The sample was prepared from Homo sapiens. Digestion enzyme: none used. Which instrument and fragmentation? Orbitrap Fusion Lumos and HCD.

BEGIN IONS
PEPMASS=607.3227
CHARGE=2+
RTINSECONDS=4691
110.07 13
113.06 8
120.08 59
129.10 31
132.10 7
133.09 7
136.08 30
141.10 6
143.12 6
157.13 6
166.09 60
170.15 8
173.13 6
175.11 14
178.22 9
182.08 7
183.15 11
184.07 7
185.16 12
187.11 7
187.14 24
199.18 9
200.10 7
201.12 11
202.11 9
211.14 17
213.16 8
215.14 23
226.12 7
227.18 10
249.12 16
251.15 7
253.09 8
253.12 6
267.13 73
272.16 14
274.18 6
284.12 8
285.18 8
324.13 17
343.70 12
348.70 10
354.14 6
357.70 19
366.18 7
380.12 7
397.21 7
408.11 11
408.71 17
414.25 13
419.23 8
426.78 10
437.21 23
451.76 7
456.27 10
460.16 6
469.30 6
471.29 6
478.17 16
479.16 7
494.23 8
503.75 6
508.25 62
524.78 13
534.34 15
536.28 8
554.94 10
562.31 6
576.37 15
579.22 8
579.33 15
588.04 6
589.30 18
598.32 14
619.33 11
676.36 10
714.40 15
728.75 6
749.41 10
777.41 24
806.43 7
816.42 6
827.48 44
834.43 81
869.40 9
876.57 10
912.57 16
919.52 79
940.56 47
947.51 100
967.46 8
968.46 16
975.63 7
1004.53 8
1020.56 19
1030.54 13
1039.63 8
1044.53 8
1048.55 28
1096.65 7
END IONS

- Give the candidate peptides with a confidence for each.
  RIWYGTGLTF [0.99]

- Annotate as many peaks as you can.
  947.51 → b8
834.43 → b7
919.52 → a8
267.13 → y2
166.09 → y1
120.08 → imm F
136.08 → imm Y
1048.55 → b9
777.41 → b6
1020.56 → a9
408.71 → b7-H2O++
249.12 → y2-H2O
598.32 → precursor-H2O++
272.16 → internal TGL
524.78 → b9++
1030.54 → b9-H2O
619.33 → b4
456.27 → b3
676.36 → b5
749.41 → a6
419.23 → y4-H2O
806.43 → a7
816.42 → b7-H2O

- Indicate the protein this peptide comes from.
  Long-chain fatty acid transport protein 2 (SLC27A2, O14975), residues 241 to 250.